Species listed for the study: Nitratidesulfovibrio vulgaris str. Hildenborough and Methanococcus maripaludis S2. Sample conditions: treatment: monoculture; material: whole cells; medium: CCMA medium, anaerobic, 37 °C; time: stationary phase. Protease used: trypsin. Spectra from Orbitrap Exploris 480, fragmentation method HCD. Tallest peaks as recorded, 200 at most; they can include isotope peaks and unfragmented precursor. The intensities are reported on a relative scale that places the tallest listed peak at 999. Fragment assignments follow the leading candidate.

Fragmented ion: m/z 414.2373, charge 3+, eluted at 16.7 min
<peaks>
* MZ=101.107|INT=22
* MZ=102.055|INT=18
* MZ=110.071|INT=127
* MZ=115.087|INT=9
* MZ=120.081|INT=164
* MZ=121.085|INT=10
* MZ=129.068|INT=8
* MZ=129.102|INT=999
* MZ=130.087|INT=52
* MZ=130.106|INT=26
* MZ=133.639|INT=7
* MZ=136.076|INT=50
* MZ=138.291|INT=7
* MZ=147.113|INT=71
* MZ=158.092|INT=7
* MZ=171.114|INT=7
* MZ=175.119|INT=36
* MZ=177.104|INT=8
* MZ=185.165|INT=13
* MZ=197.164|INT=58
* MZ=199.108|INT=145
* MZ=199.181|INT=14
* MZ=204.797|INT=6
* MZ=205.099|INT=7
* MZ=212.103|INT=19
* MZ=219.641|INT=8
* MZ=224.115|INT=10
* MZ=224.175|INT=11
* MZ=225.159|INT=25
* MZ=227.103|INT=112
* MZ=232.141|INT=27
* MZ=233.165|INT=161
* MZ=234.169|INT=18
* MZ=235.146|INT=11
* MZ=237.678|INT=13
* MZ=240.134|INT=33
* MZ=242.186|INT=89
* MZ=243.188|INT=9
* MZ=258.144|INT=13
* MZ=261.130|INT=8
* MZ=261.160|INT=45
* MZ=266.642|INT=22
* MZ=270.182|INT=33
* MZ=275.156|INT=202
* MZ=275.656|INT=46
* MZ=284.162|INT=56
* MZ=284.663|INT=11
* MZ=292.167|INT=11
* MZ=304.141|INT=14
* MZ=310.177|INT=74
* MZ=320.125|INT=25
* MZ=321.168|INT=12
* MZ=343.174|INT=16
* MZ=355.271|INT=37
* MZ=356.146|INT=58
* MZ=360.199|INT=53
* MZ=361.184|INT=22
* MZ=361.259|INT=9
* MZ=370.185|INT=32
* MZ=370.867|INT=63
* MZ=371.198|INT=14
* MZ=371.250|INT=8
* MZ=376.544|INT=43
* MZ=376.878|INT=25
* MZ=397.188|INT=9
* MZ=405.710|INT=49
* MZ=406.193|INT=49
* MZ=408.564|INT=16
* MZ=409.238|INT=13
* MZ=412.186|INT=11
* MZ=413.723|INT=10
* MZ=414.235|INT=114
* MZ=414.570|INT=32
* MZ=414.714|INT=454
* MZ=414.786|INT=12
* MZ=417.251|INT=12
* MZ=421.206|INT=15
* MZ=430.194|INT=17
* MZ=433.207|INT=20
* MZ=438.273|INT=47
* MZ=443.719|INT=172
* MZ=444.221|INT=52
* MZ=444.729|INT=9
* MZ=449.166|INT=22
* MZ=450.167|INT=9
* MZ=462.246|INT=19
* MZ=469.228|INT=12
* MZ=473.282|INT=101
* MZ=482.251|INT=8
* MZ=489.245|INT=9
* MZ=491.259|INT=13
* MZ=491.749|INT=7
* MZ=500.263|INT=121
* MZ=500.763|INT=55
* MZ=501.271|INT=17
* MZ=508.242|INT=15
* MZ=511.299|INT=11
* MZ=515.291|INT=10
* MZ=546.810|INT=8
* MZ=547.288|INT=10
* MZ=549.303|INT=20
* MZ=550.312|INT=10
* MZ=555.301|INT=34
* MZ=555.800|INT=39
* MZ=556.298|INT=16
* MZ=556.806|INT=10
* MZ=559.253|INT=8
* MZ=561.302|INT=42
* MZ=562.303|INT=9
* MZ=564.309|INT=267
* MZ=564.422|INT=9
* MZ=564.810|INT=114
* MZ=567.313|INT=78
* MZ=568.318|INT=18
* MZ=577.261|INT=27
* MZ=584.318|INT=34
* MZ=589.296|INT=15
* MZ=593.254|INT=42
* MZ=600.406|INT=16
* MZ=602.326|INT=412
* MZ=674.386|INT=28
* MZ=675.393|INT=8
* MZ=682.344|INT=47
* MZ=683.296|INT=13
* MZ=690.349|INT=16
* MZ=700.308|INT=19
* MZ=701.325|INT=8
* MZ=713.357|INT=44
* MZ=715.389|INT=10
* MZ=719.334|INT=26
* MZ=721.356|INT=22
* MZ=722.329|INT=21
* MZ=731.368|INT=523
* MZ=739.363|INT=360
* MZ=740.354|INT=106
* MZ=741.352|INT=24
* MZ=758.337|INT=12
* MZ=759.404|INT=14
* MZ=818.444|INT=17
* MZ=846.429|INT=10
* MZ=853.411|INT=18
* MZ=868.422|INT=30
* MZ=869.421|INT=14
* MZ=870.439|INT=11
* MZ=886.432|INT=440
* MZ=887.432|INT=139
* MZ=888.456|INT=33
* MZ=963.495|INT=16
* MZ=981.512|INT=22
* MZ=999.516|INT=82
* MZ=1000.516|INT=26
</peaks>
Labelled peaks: 101.107 = K immonium | 102.055 = E immonium | 120.081 = F immonium | 121.085 = F immonium isotope | 129.102 = y1-H2O | 130.087 = y1-NH3 | 130.106 = y1-H2O isotope | 136.076 = Y immonium | 147.113 = y1 | 177.104 = internal FG-CO | 205.099 = internal FG | 219.641 = y3++ | 224.175 = b2-H2O | 225.159 = b2-NH3 | 233.165 = internal IF-CO | 234.169 = internal IF-CO isotope | 240.134 = internal EK-H2O | 242.186 = b2 | 243.188 = b2 isotope | 258.144 = internal EK | 261.160 = internal IF | 275.156 = y4-H2O++ | 275.656 = y4-H2O++ isotope | 284.162 = y4++ | 284.663 = y4++ isotope | 292.167 = y2-H2O | 310.177 = y2 | 320.125 = internal FGD | 355.271 = b3 | 361.184 = y6-H2O++ | 370.185 = y6++ | 376.544 = y9+++ | 376.878 = y9+++ isotope | 408.564 = p-NH3+++ | 414.235 = p+++ | 414.570 = p+++ isotope | 421.206 = internal EKY | 430.194 = internal GDEK | 433.207 = internal IFGD | 438.273 = y3 | 443.719 = y7++ | 444.221 = y7++ isotope | 449.166 = internal FGDE | 450.167 = internal FGDE isotope | 491.259 = y8-H2O++ | 491.749 = y8-NH3++ | 500.263 = y8++ | 500.763 = y8++ isotope | 549.303 = y4-H2O | 555.301 = y9-H2O++ | 555.800 = y9-NH3++ | 556.298 = y9-NH3++ isotope | 564.309 = y9++ | 564.810 = y9++ isotope | 567.313 = y4 | 568.318 = y4 isotope | 674.386 = b6 | 675.393 = b6 isotope | 682.344 = y5 | 721.356 = y6-H2O | 739.363 = y6 | 868.422 = y7-H2O | 869.421 = y7-H2O isotope | 886.432 = y7 | 887.432 = y7 isotope | 981.512 = y8-H2O | 999.516 = y8 | 1000.516 = y8 isotope
Match: IKIFGDEKYK
Posterior probability: 99%
PTMs: none | Molecular formula: C59H93N13O16 | Calculated mass: 1239.6863 Da | Bonds covered: 9 of 9 | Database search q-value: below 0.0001 | Protein's organism: Methanococcus maripaludis | Stretches of unproven order: none